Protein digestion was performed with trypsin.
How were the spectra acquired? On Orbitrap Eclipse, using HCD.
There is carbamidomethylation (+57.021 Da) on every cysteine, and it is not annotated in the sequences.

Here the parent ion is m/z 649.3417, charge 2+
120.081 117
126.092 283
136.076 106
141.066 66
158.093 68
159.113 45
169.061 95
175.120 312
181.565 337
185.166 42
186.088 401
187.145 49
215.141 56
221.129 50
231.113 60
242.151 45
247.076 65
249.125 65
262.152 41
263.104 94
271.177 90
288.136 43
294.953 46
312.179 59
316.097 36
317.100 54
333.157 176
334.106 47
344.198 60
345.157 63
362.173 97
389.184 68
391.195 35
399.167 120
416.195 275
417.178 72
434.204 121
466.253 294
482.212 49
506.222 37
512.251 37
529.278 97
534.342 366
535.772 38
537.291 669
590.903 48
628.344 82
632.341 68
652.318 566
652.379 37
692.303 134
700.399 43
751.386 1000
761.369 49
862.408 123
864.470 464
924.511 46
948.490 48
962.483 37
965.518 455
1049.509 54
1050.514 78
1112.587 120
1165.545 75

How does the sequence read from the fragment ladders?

Charge 2+ and m/z 649.3417 put the neutral mass of the precursor at 1296.669 Da.

We read the y series from the C-terminus, starting from water plus a proton (19.018):
y1 175.120: +156.102 = R
y2 312.179: +137.059 = H
y4 466.253: +154.074 = maybe G + P; order not shown
y5 537.291: +71.038 = A
y6 652.318: +115.027 = D
y7 751.386: +99.068 = V
y8 864.470: +113.084 = L/I
y9 965.518: +101.048 = T
y10 1112.587: +147.069 = F
Last y ion to MH+: 185.09 = maybe A + N, or G + Q; order not shown

The b ladder begins at 1.007 (a proton) and is read from the N-terminus:
b2 186.088: +185.081 = maybe A + N, or G + Q; order not shown
b3 333.157: +147.069 = F
b4 434.204: +101.047 = T

Partial sequence: [185.081]FTLVDA[154.074]HR. Any L could be I.

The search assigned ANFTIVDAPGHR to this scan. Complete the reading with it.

185.081 = AN (calculated 185.080)
154.074 = PG (calculated 154.074)
Its calculated mass is 1296.657 Da, and the precursor gives 1296.669.

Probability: 0.99
Ions assigned: 120.081: immonium F, 158.093: a2, 169.061: b2-NH3, 175.120: y1, 186.088: b2, 187.145: internal-TI-CO, 215.141: internal-TI, 221.129: internal-FT-CO, 231.113: internal-FT-H2O, 249.125: internal-FT, 312.179: y2, 333.157: b3, 416.195: b4-H2O, 417.178: b4-NH3, 434.204: b4, 466.253: y4, 529.278: b5-H2O, 537.291: y5, 628.344: b6-H2O, 652.318: y6, 751.386: y7, 864.470: y8, 948.490: y9-NH3, 965.518: y9, 1112.587: y10